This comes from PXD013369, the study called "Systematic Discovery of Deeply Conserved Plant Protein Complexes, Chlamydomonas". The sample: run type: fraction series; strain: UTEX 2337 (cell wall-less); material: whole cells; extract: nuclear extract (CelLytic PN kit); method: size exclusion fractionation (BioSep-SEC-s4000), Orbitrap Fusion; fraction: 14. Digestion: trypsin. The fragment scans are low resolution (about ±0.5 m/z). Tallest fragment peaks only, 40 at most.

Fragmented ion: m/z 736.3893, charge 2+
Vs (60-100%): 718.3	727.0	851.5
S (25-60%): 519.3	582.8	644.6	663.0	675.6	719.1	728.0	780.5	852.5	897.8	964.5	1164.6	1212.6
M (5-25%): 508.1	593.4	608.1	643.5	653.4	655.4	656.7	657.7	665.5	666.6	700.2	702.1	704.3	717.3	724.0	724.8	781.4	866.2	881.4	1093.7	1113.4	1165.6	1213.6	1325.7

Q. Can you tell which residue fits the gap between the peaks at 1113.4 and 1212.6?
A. The interval measures 99.2 and matches valine (V), residue mass 99.1.

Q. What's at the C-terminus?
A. Lysine (K)

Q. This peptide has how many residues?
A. Length: 13 residues.

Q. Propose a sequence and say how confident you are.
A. FC(cam)AEIAHNVAVLK (prob. 99%)

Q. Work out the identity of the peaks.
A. 643.5: y6, 780.5: y7 +H, 851.5: y8 +A, 964.5: y9 +I, 1093.7: y10 +E, 1164.6: y11 +A, 582.8: y11++, 663.0: y12++ +C(cam), 508.1: b4, 1113.4: b10, 1212.6: b11 +V, 1325.7: b12 +L, 593.4: a5, 727.0: precursor-H2O++, 781.4: y7 13C, 852.5: y8 13C, 1165.6: y11 13C, 1213.6: b11 13C